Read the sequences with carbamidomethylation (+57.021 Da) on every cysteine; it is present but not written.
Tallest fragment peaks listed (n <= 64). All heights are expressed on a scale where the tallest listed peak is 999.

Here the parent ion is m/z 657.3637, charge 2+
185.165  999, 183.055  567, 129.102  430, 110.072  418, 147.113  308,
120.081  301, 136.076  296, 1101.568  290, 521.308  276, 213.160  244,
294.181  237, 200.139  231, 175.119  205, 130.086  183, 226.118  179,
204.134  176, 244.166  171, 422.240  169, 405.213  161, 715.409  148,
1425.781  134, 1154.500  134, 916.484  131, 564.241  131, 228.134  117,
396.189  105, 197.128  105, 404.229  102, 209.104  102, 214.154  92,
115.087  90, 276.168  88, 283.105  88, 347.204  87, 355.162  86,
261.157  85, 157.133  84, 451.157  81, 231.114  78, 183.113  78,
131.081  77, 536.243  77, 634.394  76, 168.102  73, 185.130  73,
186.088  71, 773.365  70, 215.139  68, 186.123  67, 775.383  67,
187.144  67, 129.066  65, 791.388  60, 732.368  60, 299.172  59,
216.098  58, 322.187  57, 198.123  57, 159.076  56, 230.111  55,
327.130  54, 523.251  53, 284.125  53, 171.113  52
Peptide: VLGQD[-18.0106]NAIVQFK, probability 85%
Error: -0.8 ppm
Share of listed intensity explained: 45%
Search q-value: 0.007
Measured neutral mass: 1312.713 Da
Assigned peaks: 185.165 a2, 129.102 y1-H2O, 147.113 y1, 120.081 F immonium, 1101.568 y10, 521.308 y4, 213.160 b2, 294.181 y2, 130.086 y1-NH3, 422.240 y3, 405.213 y3-NH3, 916.484 y8, 396.189 LGQD[-18.0106] internal, 404.229 y3-H2O, 276.168 y2-H2O, 283.105 GQD[-18.0106] internal, 634.394 y5, 299.172 LGQ internal

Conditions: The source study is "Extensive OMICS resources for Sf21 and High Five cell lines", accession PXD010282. Species in the dataset: Spodoptera frugiperda and Trichoplusia ni. Recorded for this sample: strain: Sf21; material: cells; extract: tryptic peptides, high pH reversed-phase prefractionated; method: MaxQuant Andromeda peak list, HCD FTMS. Proteolysis: trypsin. Fragment m/z values are singly charged equivalents where a charge could be assigned, and as recorded otherwise.